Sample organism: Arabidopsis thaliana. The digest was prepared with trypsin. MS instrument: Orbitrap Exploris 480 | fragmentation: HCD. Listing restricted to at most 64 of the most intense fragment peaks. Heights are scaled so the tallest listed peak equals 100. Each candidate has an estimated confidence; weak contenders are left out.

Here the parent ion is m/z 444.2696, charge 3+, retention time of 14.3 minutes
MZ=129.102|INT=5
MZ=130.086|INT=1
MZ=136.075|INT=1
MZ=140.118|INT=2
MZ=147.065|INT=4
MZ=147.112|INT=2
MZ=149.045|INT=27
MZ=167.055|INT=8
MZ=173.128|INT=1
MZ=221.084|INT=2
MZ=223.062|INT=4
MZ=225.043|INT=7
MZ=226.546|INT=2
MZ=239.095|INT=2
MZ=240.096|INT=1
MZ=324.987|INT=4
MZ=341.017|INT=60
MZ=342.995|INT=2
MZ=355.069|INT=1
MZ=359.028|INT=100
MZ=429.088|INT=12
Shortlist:
  KTVTKEEALAIK, tentative, 60%
Precursor neutral mass: 1329.787 Da
Peak annotations: 129.102 y1-H2O, 130.086 y1-NH3, 147.112 y1